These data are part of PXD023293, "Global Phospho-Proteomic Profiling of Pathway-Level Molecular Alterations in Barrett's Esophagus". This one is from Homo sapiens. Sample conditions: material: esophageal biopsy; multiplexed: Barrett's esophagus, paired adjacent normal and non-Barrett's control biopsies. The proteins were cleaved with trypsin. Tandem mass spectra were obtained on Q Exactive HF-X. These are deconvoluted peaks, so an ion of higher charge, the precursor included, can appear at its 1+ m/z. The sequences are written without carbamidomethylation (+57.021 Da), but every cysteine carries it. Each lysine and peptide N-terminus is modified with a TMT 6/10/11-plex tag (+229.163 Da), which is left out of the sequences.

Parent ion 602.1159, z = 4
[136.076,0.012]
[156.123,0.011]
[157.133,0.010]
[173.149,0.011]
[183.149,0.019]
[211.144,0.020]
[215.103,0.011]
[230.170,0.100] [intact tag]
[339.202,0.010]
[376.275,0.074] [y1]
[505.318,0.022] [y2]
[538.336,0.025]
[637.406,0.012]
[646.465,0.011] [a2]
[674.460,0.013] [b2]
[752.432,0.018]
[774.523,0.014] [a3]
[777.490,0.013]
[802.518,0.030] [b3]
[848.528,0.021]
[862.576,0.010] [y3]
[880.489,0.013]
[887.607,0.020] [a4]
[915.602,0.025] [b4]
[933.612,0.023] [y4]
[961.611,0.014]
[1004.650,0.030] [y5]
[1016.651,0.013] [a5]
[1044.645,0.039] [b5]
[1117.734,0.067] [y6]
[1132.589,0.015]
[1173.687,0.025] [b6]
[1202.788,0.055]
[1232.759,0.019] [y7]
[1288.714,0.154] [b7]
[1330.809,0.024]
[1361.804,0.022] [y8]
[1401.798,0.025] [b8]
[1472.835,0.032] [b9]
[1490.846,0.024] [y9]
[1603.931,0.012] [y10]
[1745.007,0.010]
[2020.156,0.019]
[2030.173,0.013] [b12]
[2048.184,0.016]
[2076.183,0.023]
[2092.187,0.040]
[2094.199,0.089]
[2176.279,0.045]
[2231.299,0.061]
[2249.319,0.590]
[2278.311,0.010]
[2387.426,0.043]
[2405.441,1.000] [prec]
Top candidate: SKQLEEDIAAKEK (near certain)
Formula: C95[13C]16H189N21[15N]4O32; Monoisotopic mass: 2404.4349 Da; Matched intensity: 59%; Organism: Homo sapiens; Order not fixed by the main ion series: S1-K2